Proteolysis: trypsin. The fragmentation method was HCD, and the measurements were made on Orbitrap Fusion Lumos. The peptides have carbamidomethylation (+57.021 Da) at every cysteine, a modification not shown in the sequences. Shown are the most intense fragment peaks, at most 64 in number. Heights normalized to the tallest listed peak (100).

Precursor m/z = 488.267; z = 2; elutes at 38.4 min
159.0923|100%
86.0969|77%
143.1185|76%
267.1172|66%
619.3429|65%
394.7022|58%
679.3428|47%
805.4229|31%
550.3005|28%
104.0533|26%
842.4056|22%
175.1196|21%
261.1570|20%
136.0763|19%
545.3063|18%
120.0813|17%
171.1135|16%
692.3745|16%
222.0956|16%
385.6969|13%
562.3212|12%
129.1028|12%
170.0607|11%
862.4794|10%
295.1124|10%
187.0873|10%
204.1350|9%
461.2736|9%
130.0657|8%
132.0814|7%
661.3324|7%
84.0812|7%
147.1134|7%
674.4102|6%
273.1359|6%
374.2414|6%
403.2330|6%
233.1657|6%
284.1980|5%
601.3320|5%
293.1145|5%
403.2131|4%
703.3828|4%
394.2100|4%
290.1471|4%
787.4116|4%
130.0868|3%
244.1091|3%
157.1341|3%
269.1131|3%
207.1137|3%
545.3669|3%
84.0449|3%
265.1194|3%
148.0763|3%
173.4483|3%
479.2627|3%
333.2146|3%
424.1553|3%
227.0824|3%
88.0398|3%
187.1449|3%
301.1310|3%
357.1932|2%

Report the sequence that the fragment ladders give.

The precursor, m/z 488.267 with charge state 2+, has neutral mass 974.519 Da.

From a start of water plus a proton (19.018), the y ions read from the C-terminal end:
y1 147.1134: +128.0956 = K
y2 204.1350: +57.0216 = G
y3 261.1570: +57.0220 = G
y4 374.2414: +113.0844 = L/I
y5 461.2736: +87.0322 = S
y6 562.3212: +101.0476 = T
y7 619.3429: +57.0217 = G
y8 805.4229: +186.0800 = W
The last y ion falls 170.10 short of MH+, which corresponds to a gap that could be A + V, or G + L/I

b series | from N-terminus | start H+ (1.007):
b2 171.1135: +170.1062 = a gap that could be A + V, or G + L/I
b3 357.1932: +186.0797 = W

So far the sequence reads [170.1062 Da]WGTSLGGK, with masses in place of the unread parts. Any L could be I.

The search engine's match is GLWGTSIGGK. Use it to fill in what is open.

170.1062 = GL (calculated 170.106)
Its calculated mass is 974.519 Da, and the precursor gives 974.519.

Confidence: 99%
Ions assigned: 84.08 = K-NH3 immonium, 86.10 = L/I immonium, 129.10 = y(1)-H2O, 130.09 = y(1)-NH3, 143.12 = a(2), 147.11 = y(1), 159.09 = W immonium, 171.11 = b(2), 204.14 = y(2), 244.11 = int. WG, 261.16 = y(3), 357.19 = b(3), 374.24 = y(4), 394.21 = y(8)-H2O++, 394.70 = y(8)-NH3++, 403.21 = y(8)++, 461.27 = y(5), 479.26 = parent-H2O++, 562.32 = y(6), 601.33 = y(7)-H2O, 619.34 = y(7), 787.41 = y(8)-H2O, 805.42 = y(8)